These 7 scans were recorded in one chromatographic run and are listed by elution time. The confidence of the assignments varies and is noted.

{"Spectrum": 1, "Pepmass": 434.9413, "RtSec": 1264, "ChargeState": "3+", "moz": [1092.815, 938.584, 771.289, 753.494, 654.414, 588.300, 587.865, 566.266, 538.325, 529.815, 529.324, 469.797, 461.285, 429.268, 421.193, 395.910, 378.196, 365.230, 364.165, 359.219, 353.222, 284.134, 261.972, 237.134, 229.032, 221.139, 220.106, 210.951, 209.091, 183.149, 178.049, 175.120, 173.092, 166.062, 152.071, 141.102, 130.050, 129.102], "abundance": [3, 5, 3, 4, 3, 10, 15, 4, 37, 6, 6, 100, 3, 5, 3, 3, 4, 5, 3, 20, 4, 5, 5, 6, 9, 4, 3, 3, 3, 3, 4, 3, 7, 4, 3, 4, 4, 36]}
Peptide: KVHPAVVIRQR
Certainty: 90%
Marked peaks:
175.120	y1
237.134	int VH
359.219	y9^3
365.230	b3
429.268	precursor-NH3^3
461.285	y8-NH3^2
469.797	y8^2
529.815	y9-NH3^2
538.325	y9^2
587.865	y10^2
654.414	y5-NH3
938.584	y8

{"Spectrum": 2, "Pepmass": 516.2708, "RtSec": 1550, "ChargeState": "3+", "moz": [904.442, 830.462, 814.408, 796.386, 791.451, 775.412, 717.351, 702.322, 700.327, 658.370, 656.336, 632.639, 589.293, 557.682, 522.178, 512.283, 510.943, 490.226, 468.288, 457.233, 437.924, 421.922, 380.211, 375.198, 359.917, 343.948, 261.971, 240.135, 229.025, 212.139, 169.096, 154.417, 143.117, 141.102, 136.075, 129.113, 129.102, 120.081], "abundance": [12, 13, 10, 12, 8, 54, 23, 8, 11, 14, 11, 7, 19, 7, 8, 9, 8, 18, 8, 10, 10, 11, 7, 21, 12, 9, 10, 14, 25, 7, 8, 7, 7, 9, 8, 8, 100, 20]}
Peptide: KRMIETAQVDERA
Certainty: 99%
Marked peaks:
129.113	immonium R
375.198	y3
380.211	b6^2
490.226	y4
589.293	y5
658.370	b5
700.327	y6-NH3
717.351	y6
830.462	b7

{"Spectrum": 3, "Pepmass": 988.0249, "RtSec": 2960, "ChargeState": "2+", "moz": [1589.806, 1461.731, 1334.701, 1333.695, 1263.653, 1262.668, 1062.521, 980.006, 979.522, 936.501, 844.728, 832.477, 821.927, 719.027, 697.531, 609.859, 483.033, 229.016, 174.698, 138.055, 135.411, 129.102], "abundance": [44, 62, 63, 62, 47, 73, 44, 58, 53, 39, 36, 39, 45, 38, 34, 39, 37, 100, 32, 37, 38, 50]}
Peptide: KSVAQQASLTEQRLTVES
Certainty: 90%
Marked peaks:
821.927	y15-H2O^2
979.522	precursor-NH3^2
1062.521	y9
1262.668	y11
1333.695	y12
1334.701	y12 iso1
1461.731	y13
1589.806	y14

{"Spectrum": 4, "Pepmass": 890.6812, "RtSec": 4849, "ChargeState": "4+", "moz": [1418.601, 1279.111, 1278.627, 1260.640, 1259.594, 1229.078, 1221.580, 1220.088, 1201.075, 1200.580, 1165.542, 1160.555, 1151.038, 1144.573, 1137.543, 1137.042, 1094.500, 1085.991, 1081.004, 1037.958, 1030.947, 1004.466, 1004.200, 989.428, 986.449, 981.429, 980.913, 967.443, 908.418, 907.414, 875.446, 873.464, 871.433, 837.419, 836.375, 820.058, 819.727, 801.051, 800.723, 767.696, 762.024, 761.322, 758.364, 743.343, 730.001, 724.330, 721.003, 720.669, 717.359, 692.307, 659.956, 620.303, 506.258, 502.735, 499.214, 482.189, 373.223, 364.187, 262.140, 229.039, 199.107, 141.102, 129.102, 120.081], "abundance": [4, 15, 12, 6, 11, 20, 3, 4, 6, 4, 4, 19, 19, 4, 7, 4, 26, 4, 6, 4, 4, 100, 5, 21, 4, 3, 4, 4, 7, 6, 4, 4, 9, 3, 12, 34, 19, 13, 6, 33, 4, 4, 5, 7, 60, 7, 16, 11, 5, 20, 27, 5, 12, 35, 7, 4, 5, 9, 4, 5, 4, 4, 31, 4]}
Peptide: KAASDLMSYC[Carbamidomethyl]EQHARNDPLLVGVPASENPFKD
Certainty: 90%
Marked peaks:
120.081	immonium F
262.140	y2
373.223	int PFK
499.214	int PASEN
502.735	y9^2
506.258	y4
620.303	y5
659.956	b17^3
692.307	b18^3
717.359	b7
730.001	b19^3
761.322	b13^2
767.696	b20^3
800.723	b21^3
801.051	b21^3 iso1
819.727	b22^3
820.058	b22^3 iso1
836.375	y7
907.414	y8
908.418	y8 iso1
967.443	b9
980.913	b17-NH3^2
986.449	y9-H2O
989.428	b17^2
1004.466	y9
1037.958	b18^2
1085.991	b19-NH3^2
1094.500	b19^2
1151.038	b20^2
1160.555	y11
1200.580	b21^2
1201.075	b21^2 iso1
1220.088	b22-H2O^2
1229.078	b22^2
1278.627	b23^2

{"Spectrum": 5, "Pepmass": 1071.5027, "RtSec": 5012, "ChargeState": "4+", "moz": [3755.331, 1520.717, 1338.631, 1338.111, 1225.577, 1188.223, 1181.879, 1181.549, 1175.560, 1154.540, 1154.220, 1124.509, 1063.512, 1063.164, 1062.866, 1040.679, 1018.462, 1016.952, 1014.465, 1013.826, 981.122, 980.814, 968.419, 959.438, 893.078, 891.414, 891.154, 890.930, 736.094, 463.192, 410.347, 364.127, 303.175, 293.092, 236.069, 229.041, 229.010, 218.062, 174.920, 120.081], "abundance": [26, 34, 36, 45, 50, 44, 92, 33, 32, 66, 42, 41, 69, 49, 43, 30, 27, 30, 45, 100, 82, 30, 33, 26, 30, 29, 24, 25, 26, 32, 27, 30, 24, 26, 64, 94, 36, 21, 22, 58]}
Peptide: KC[Carbamidomethyl]LATPC[Carbamidomethyl]HTSGHIC[Carbamidomethyl]YFVSKPGGSEPPAVFTGDTLFVAGC[Carbamidomethyl]G
Certainty: 60%
Marked peaks:
120.081	immonium F
236.069	y2
293.092	y3
364.127	y4
463.192	y5
1013.826	b28^3
1016.952	b17^2
1124.509	b19^2
1175.560	y24^2
1338.111	b24^2

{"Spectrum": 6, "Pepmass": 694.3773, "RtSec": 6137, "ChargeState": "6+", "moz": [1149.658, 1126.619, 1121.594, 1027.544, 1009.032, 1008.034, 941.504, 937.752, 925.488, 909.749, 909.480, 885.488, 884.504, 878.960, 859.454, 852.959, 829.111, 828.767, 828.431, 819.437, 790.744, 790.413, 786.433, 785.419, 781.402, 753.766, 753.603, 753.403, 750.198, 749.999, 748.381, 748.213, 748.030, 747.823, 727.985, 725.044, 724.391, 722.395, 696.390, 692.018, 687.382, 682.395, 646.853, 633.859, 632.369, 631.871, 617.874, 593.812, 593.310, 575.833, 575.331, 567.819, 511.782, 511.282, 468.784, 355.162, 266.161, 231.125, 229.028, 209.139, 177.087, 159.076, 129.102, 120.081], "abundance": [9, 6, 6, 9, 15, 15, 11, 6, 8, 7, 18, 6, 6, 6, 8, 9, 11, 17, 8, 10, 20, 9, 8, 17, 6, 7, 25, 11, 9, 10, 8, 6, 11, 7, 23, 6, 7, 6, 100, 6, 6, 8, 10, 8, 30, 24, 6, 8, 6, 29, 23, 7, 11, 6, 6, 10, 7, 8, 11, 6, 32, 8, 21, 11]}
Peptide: KHVPRAVFVDLEPTVIDEVRTGTYRQLFHPEQLITG
Certainty: 60%
Marked peaks:
120.081	immonium F
159.076	y2-H2O
177.087	y2
266.161	b2
355.162	int PEQ
575.331	b10^2
575.833	b10^2 iso1
631.871	b11^2
632.369	b11^2 iso1
687.382	b12-H2O^2
696.390	b12^2
786.433	b14-H2O^2
1009.032	y17^2
1149.658	b10

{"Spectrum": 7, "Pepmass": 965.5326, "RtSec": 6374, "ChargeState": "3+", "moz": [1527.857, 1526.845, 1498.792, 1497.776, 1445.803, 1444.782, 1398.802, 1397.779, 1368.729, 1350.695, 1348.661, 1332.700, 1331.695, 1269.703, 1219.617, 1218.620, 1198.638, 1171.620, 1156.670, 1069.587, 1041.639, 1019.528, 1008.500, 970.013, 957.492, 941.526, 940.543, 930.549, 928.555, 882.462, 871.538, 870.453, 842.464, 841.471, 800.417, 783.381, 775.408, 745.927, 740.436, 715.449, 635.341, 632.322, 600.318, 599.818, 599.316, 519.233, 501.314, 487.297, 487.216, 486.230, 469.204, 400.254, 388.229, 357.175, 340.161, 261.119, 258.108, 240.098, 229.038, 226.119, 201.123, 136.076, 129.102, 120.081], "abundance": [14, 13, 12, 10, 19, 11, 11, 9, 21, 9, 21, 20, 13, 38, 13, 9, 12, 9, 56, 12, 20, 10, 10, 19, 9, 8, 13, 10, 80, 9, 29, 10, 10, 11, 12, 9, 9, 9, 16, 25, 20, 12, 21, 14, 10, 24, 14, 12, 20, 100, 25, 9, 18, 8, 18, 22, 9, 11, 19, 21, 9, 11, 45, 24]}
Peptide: KTVASPGVTVEEAVEQIDIGGVTLLRAAA
Certainty: 99%
Marked peaks:
357.175	int VEQ
388.229	y4
400.254	b4
487.297	b5
501.314	y5
599.818	b12^2
635.341	b13^2
715.449	y7
740.436	b8
841.471	b9
871.538	y9
928.555	y10
940.543	b10
1041.639	y11
1069.587	b11
1156.670	y12
1198.638	b12
1368.729	b14
1497.776	b15
1526.845	y15
1527.857	y15 iso1

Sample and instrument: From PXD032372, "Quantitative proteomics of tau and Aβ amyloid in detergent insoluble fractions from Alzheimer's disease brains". Sample species: Homo sapiens. Recorded for this sample: material: frontal cortex; clinical group: Alzheimer's disease. Cleavage enzyme: Lys-N. Note that the data were acquired on Orbitrap Eclipse with HCD fragmentation.